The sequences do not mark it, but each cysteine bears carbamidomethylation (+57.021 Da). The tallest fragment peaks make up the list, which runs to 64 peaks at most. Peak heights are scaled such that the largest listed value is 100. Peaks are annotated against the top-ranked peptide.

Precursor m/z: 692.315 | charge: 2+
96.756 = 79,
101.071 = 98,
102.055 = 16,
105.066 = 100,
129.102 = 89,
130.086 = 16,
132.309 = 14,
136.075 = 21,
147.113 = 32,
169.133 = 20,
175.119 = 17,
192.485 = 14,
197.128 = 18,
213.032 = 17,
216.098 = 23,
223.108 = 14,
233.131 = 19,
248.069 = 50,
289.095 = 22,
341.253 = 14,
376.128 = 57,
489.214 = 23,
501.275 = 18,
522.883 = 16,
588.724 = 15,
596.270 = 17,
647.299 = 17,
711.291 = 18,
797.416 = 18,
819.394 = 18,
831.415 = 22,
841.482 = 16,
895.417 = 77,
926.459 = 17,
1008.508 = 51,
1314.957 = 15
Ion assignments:
imm Q 101.071
y1-H2O 129.102
y1-NH3 130.086
y1 147.113
b2 248.069
b3 376.128
b4 489.214
y5 596.270
y6-CH4SO 647.299
y6 711.291
y8-CH4SO 831.415
y8 895.417
y9 1008.508
Proposed peptide: SCQLALDNM[Oxidation]STK
Est. probability: 99%
PTMs: oxidation on M9; Chemical formula: C54H94N16O22S2; Intensity explained: 51%; Bond coverage: 6 of 11; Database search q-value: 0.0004; From protein: 15-hydroxyprostaglandin dehydrogenase [NAD(+)] (TRIADDRAFT_37607, B3RVY5); Location: 116-127; Measured neutral mass: 1382.615 Da; Residues whose order the peaks leave open: S1-C2, A5-L6, N8-T11

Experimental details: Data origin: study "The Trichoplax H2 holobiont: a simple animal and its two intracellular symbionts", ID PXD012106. The sample derives from Trichoplax sp. H2. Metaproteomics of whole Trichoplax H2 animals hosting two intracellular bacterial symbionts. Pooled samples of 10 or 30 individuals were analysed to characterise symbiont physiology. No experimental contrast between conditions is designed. Sample details: material: whole animals. The peptides result from digestion with trypsin. Spectra were recorded on Q Exactive using HCD fragmentation.